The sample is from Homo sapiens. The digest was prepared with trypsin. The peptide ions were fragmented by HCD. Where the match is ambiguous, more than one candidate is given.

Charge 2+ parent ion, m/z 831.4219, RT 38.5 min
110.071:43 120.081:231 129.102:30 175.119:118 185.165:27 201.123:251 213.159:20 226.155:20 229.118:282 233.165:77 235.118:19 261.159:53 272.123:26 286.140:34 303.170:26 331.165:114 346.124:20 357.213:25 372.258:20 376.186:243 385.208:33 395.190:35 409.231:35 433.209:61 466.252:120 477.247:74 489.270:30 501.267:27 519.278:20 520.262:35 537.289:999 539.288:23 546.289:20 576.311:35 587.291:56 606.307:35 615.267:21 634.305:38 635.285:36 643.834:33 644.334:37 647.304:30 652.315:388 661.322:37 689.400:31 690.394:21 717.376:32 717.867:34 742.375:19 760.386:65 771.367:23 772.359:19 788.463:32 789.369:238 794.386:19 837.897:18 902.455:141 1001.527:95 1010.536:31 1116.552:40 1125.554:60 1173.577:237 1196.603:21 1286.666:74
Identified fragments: y_1+ (175.119), y_3+ (409.231), y_4+ (466.252), y_5+ (537.289), y_6+ (652.315), y_7+ (789.369), y_7++ (395.190), y_8+ (902.455), y_9+ (1001.527), y_9++ (501.267), y_10+ (1116.552), y_11+ (1173.577), y_11++ (587.291), y_12+ (1286.666), y_12++ (643.834), b_2+ (229.118), b_3+ (376.186), b_4+ (489.270), b_5+ (546.289), b_6+ (661.322), b_7+ (760.386), b_9+ (1010.536), b_10+ (1125.554), b_11+ (1196.603), y_5-NH3+ (520.262), y_6-NH3+ (635.285), b_7-H2O+ (742.375), a_2+ (201.123), VI-CO internal (185.165), VI internal (213.159), LF-CO internal (233.165), PH internal (235.118), LF internal (261.159), GDV internal (272.123), IGD internal (286.140), IGDV internal (385.208), FIGD internal (433.209), imm(H) (110.071), imm(F) (120.081), y_12++ isotope (644.334)
Peptide: DLFIGDVIHN[Deamidated]AGPHR
Probability correct: 0.99
Elemental formula: C74H112N22O22
Intensity explained: 85%
Order taken from the database: D1-L2, P13-H14